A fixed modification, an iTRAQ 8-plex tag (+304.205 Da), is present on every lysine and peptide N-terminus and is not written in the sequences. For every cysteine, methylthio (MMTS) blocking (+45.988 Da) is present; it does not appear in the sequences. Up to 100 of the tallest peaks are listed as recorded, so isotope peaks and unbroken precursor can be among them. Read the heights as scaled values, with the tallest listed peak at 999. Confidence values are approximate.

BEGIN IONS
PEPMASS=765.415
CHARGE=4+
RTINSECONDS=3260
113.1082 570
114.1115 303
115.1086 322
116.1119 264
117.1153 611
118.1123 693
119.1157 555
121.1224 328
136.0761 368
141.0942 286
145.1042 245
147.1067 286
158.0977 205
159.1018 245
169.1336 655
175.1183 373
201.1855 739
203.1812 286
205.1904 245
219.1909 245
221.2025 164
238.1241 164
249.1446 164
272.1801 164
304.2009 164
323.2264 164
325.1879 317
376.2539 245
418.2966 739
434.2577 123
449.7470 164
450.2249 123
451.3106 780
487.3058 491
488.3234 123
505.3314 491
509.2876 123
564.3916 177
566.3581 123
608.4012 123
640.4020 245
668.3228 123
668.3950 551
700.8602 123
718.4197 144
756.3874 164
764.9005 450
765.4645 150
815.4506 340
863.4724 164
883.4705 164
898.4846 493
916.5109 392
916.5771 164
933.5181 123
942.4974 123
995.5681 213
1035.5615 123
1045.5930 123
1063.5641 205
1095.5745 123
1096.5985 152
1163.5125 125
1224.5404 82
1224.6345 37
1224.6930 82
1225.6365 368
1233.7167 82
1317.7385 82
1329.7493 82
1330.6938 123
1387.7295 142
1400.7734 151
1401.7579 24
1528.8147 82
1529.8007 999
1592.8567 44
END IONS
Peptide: ISYFTFIGTPVQATNMNDFKR (90%)
PTMs: only the fixed ones
Molecular formula: C126[13C]14H216N34[15N]2O38S
Calculated monoisotopic mass: 3057.6207 Da
Cleavages seen: 9 of 20
Protein match: Thioredoxin-like protein 1 (TXNL1, O43396)
Location: 260-280
Order not fixed by the main ion series: I7-V11, A13-K20
Peak labels: 113.1082 reporter; 114.1115 reporter; 115.1086 reporter; 116.1119 reporter; 117.1153 reporter; 118.1123 reporter; 119.1157 reporter; 121.1224 reporter; 136.0761 Imm-Y; 175.1183 y(1); 325.1879 PVQ internal; 418.2966 b(1); 505.3314 b(2); 640.4020 a(3); 668.3950 b(3); 700.8602 y(9)(2+); 756.3874 y(10)-NH3(2+); 815.4506 b(4); 898.4846 b(5)-H2O; 916.5109 b(5); 1063.5641 b(6); 1096.5985 y(6)-H2O; 1528.8147 y(10)

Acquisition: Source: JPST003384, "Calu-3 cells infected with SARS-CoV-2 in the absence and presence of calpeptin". This one is from Homo sapiens. Experimental condition: strain: Calu-3; material: cells. The peptides come from proteins digested with trypsin. The spectra were recorded on TripleTOF 5600.